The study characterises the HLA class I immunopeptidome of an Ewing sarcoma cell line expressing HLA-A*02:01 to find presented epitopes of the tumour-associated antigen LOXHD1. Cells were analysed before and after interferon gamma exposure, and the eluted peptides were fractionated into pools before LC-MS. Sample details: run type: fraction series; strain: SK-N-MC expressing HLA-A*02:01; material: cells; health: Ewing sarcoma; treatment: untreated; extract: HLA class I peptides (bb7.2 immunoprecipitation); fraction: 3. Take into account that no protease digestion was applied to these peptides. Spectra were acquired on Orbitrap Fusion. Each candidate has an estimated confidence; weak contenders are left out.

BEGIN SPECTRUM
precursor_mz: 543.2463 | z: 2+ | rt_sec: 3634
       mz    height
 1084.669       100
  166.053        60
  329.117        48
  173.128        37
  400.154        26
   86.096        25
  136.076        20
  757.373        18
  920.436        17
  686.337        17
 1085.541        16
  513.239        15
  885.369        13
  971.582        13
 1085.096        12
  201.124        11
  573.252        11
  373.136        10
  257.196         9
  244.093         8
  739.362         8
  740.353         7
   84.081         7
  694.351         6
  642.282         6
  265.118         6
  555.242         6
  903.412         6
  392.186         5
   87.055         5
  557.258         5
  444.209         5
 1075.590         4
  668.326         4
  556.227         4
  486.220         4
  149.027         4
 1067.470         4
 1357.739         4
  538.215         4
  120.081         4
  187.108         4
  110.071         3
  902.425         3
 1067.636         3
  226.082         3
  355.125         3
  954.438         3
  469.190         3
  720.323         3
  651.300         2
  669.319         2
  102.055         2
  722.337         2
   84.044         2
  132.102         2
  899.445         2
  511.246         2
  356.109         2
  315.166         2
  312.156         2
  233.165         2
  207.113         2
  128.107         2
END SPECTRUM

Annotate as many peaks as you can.
| m/z | ion |
|---|---|
| 166.053 | y1 +M(+15.99) |
| 329.117 | y2 +Y |
| 400.154 | y3 +A |
| 513.239 | y4 +L |
| 642.282 | y5 +E |
| 885.369 | y7 +NE |
| 201.124 | b2 +SL |
| 315.166 | b3 +N |
| 444.209 | b4 +E |
| 573.252 | b5 +E |
| 686.337 | b6 +L |
| 757.373 | b7 +A |
| 920.436 | b8 +Y |
| 265.118 | y2-CH4SO |
| 555.242 | b5-H2O |
| 556.227 | b5-NH3 |
| 668.326 | b6-H2O |
| 739.362 | b7-H2O |
| 740.353 | b7-NH3 |
| 902.425 | b8-H2O |
| 903.412 | b8-NH3 |
| 173.128 | a2 |
| 511.246 | p-CH4SO++ |
| 226.082 | int. NE-H2O |
| 244.093 | int. NE |
| 355.125 | int. NEE-H2O |
| 373.136 | int. NEE |
| 486.220 | int. LNEE |
| 84.044 | imm(E-H2O) |
| 86.096 | imm(L/I) |
| 87.055 | imm(N) |
| 102.055 | imm(E) |
| 136.076 | imm(Y) |

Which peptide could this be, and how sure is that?
SLNEELAYM(+15.99) 0.99

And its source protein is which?
Keratin, type I cytoskeletal 12 (KRT12, Q99456), residues 255 to 263; the same sequence is also encoded elsewhere (other genes: 1).